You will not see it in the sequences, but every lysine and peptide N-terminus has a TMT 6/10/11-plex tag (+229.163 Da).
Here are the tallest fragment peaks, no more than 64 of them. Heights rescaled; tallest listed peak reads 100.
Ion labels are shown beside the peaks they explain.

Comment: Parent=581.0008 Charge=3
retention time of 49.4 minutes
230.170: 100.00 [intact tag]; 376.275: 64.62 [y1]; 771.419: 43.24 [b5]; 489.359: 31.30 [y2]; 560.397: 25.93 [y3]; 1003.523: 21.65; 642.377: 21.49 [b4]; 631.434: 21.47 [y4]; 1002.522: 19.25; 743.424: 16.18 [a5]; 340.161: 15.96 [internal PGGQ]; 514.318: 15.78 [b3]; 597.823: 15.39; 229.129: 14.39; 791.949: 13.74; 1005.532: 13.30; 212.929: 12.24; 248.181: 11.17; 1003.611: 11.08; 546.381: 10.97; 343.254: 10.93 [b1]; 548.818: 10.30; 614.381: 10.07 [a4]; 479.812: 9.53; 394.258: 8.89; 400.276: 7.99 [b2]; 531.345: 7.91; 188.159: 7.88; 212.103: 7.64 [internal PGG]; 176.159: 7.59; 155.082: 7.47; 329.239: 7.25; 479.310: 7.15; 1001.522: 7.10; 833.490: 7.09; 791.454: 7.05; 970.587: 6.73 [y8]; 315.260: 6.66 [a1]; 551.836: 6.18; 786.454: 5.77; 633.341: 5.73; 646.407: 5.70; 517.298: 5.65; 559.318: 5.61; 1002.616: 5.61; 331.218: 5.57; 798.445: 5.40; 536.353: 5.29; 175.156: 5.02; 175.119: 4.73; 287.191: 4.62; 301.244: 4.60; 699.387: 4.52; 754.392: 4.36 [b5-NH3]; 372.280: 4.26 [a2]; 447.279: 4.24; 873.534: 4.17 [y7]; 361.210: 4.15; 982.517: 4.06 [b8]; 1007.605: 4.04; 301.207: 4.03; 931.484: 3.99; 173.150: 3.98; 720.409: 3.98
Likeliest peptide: LGNQEPGGQAALK
Assignment confidence: 0.99
Alternatives: none
Formula: C70[13C]8H131N19[15N]2O23
Error: -7.5 ppm
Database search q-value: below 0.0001
From protein: Serpin family F member 2 (SERPINF2, A0A9L0TER8)
Location: 116-128
Species: Equus caballus
Neutral mass: 1739.981 Da
Residues the ladder does not order: none

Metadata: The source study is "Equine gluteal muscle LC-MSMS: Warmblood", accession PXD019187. The sample under study is from Equus caballus. Peptides were produced with trypsin as the protease. Spectra from Q Exactive HF.